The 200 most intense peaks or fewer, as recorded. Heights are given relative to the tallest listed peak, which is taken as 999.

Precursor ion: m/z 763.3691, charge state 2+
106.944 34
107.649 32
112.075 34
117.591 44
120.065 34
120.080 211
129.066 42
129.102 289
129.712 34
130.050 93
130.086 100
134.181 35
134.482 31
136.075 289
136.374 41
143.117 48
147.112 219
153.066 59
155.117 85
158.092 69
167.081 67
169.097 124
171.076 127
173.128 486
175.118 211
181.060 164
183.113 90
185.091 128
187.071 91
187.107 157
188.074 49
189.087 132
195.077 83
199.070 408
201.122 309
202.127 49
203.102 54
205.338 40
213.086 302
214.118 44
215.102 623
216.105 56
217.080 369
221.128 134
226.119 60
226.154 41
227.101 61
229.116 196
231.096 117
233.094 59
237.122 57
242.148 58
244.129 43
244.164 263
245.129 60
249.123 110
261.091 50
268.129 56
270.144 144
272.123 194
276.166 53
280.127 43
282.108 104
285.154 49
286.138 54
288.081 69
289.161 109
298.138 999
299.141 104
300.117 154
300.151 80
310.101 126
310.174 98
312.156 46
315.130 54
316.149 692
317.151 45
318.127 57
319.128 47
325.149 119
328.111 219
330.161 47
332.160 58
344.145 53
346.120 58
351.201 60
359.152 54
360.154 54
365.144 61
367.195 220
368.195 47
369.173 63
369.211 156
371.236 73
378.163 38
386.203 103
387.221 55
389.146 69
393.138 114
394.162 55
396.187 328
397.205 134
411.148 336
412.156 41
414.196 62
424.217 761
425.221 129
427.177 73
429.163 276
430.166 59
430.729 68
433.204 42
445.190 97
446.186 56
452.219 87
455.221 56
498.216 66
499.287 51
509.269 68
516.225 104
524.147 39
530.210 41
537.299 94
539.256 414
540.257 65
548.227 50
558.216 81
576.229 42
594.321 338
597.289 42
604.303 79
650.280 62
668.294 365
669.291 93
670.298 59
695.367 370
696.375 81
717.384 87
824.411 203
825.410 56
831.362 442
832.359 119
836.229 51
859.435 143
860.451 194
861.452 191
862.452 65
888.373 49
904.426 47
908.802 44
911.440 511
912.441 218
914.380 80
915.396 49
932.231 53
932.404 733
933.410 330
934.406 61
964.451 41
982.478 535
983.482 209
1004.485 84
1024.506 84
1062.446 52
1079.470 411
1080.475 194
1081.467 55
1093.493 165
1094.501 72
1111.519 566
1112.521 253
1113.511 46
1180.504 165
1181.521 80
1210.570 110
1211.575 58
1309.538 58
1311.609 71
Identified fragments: 147.112 is y1 +K, 310.174 is y2 +Y, 367.195 is y3 +G, 424.217 is y4 +G, 537.299 is y5 +I, 594.321 is y6 +G, 695.367 is y7 +T, 824.411 is y8 +E, 911.440 is y9 +S, 982.478 is y10 +A, 1111.519 is y11 +E, 215.102 is b2 +VD, 316.149 is b3 +T, 831.362 is b8, 129.102 is y1-18, 130.086 is y1-17, 298.138 is b3-18, 397.205 is b4-18, 597.289 is b6-18, 187.107 is a2, 173.128 is int TV-28, 183.113 is int TV-18, 201.122 is int TV, 203.102 is int ET-28, 213.086 is int ET-18, 229.116 is int VE, 231.096 is int ET, 285.154 is int GIGG, 300.117 is int SET-18, 300.151 is int VEA, 312.156 is int TVE-18, 318.127 is int SET, 330.161 is int TVE, 445.190 is int DTVE, 136.075 is immonium Y, 202.127 is int TV isotope, 216.105 is b2 isotope, 299.141 is b3-18 isotope, 317.151 is b3 isotope, 368.195 is y3 isotope, 425.221 is y4 isotope, 696.375 is y7 isotope, 825.410 is y8 isotope, 832.359 is b8 isotope, 912.441 is y9 isotope, 983.482 is y10 isotope, 1112.521 is y11 isotope
Potential peptides:
  VDTVEASETGIGGYK 99%
Modifications: none; Calculated monoisotopic mass: 1524.7308 Da; Backbone bonds with an ion: 13 of 14; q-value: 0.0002; Neutral mass: 1524.724 Da
Probably co-isolated: ESETFTYESYNR/2 at m/z 763.32, with 175.118 is y1, 217.080 is b2, 289.161 is y2, 346.120 is b3, 452.219 is y3, 539.256 is y4, 668.294 is y5, 932.404 is y7, 1079.470 is y8

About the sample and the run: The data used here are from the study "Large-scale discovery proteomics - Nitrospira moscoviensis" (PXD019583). Organism: Nitrospira moscoviensis. Recorded for this sample: run type: fraction series; strain: M-1; genome: NZ_CP011801.1; material: cells; medium: NOB mineral salts medium with nitrite; setting: membrane bioreactor, steady state; extract: soluble protein fraction, high pH reversed-phase fractionated; fraction: high pH fraction 2. The peptides result from digestion with trypsin. Spectra from Q Exactive.